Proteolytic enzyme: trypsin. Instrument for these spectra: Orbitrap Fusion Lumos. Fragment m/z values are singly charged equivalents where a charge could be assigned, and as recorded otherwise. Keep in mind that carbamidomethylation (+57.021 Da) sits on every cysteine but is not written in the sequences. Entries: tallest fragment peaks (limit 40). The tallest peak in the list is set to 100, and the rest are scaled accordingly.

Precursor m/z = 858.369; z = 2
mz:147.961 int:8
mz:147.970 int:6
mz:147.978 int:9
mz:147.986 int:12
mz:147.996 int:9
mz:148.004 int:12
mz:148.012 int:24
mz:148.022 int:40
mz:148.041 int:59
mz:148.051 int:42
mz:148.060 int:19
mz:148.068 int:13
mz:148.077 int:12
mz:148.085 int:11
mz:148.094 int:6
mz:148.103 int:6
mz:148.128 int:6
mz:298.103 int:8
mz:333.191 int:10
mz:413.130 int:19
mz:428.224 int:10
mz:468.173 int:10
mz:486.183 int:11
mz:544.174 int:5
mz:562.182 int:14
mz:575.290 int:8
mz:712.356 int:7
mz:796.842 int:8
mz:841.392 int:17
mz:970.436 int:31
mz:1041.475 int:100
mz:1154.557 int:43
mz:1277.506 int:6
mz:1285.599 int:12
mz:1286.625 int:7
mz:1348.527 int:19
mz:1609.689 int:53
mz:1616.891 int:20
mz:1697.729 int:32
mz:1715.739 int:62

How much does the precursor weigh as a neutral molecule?
First m/z − 1.00728, then × 2: 1714.723 Da.

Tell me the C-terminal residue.
K = lysine.

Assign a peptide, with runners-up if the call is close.
EGEDMIAEEHFGSEK(+8)
Confidence in the match: 99%

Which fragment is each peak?
428.224 -> y4, 575.290 -> y5, 712.356 -> y6, 841.392 -> y7, 970.436 -> y8, 1041.475 -> y9, 1154.557 -> y10, 1285.599 -> y11, 562.182 -> b5, 298.103 -> b3-18, 413.130 -> b4-18, 544.174 -> b5-18, 1715.739 -> p

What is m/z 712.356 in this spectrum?
The annotation at m/z 712.356 is y6, which stands for the last 6 residues (HFGSEK), charge 1+.

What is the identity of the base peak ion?
You are looking at y9 at m/z 1041.475, which corresponds to the last 9 residues (AEEHFGSEK), charge 1+.

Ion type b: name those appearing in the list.
b5.